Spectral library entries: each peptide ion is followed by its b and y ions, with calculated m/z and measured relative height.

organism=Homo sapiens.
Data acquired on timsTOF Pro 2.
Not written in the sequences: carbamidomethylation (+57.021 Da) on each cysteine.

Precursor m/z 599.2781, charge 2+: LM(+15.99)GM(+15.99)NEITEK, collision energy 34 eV
318.148	34	b3
377.203	26	y3
490.287	54	y4
579.227	56	b5
619.330	77	y5
708.269	9	b6
733.373	23	y6
937.430	100	y8
1084.465	31	y9

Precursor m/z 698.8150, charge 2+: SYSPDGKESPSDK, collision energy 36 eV
338.135	87	b3
446.225	64	y4
662.299	100	y6
790.394	60	y7
951.405	92	b9
962.443	69	y9
1059.495	71	y10
1146.527	73	y11

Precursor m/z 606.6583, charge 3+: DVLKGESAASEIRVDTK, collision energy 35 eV
248.160	58	y2
257.155	48	b5++
363.187	50	y3
430.745	84	y7++
456.282	81	b4
462.256	48	y4
474.261	58	y8++
513.303	38	b5
544.267	76	b11++
588.815	48	y11++
618.357	44	y5
642.346	18	b6
653.336	79	y12++
678.859	79	b13++
681.847	100	y13++
729.378	53	b7
731.441	50	y6
745.894	62	y14++
785.907	40	b15++
800.415	33	b8
802.436	74	y15++
836.431	37	b16++
860.484	39	y7
871.452	30	b9
947.516	57	y8
1018.553	30	y9
1089.590	36	y10
1176.622	42	y11
1362.686	44	y13

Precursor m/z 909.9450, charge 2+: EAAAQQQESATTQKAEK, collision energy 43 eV
272.124	67	b3
603.346	83	y5
704.394	69	y6
805.441	10	y7
856.380	100	b8
876.479	72	y8
963.511	59	y9
1220.612	28	y11
1344.603	76	b13